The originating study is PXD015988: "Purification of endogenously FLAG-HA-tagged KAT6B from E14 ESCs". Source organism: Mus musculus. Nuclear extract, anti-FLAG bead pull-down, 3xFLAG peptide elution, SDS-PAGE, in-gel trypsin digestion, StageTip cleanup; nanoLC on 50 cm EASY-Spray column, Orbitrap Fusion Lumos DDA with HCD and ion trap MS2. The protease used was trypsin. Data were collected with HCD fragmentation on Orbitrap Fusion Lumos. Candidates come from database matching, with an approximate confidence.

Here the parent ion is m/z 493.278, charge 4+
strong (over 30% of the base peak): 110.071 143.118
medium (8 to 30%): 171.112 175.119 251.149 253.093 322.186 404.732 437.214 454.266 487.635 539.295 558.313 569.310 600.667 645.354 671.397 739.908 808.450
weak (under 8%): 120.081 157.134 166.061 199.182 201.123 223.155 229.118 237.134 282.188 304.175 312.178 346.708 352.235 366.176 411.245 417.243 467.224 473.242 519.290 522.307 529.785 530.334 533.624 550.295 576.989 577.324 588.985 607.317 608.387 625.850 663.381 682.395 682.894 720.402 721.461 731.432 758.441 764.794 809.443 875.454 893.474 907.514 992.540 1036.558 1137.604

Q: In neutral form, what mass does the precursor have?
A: It comes to 1969.083 Da, via (m/z − 1.00728) × 4.

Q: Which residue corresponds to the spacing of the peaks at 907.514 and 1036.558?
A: The two peaks differ by 129.044; this matches glutamate (E), residue mass 129.043.

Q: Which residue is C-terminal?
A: Residue: arginine (R).

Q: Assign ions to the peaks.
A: H immonium at 110.07 | F immonium at 120.08 | a2 at 143.12 | b2 at 171.11 | y1 at 175.12 | int(DI-CO) at 201.12 | int(LH-CO) at 223.16 | int(DI) at 229.12 | int(VH) at 237.13 | int(LH) at 251.15 | int(HD) at 253.09 | y2 at 312.18 | int(ALH) at 322.19 | int(LHD) at 366.18 | y6++ at 404.73 | y3 at 411.25 | b8++ at 417.24 | int(ALHD) at 437.21 | y7++ at 454.27 | int(TEVH) at 467.22 | y13+++ at 539.30 | y4 at 558.31 | y9++ at 569.31 | y14+++ at 576.99 | y15+++ at 600.67 | b6 at 607.32 | y10++ at 625.85 | y5 at 671.40 | y11++ at 682.40 | b7 at 720.40 | y12++ at 739.91 | y6 at 808.45 | y7 at 907.51 | y8 at 1036.56 | y9 at 1137.60

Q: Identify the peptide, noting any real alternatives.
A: GLALHDILTEVHLFVHR
Assignment confidence: 99%

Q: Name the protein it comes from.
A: Replication factor C subunit 5 (Rfc5, Q9D0F6), residues 273 to 289.

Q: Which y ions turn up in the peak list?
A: y1, y2, y3, y4, y5, y6, y7, y8, y9, y10, y11, y12, y13, y14 and y15.

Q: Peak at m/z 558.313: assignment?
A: What appears at m/z 558.313 is y4, namely the last 4 residues (FVHR), charge 1+.